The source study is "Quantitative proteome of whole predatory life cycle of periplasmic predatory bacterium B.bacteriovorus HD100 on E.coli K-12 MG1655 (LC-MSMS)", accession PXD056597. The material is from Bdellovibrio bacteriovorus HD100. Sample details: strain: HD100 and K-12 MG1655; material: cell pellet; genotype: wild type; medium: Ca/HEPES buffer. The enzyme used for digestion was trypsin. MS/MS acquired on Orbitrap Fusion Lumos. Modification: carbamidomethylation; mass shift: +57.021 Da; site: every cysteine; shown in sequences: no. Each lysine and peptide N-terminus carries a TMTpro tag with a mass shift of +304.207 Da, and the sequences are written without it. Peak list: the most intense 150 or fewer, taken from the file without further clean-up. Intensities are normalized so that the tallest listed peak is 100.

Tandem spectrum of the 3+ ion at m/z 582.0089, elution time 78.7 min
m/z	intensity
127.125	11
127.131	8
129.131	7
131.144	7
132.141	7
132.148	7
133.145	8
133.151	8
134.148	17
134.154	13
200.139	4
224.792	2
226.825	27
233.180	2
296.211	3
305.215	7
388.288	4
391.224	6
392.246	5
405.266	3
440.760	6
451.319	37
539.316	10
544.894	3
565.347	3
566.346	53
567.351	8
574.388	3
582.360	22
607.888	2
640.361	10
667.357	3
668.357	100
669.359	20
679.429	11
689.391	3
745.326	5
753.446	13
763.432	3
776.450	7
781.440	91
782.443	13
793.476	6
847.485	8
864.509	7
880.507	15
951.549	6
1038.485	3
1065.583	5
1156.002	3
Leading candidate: SFEIVANLDK, 99%
Molecular formula: C67[13C]14H132N14[15N]4O23; Bond coverage: 9 of 9; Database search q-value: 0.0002; Species: Bdellovibrio bacteriovorus; Neutral mass: 1743.005 Da; Order not shown by the fragments: none
Fragment assignments:
ion	m/z
b3	668.357
b4	781.440
y2	566.346
y1	451.319
b3 isotope	669.359
reporter ion	134.148
b5	880.507
reporter ion	134.154
b4 isotope	782.443
a4	753.446
reporter ion	127.125
y3	679.429
a3	640.361
b2	539.316
reporter ion	127.131
reporter ion	133.151
y5-NH3	847.485
reporter ion	133.145
y2 isotope	567.351
cleaved tag	305.215
y4-NH3	776.450
reporter ion	132.141
reporter ion	129.131
y5	864.509
reporter ion	132.148
reporter ion	131.144
y4	793.476
b6	951.549
b7	1065.583
b1	392.246
b4-H2O	763.432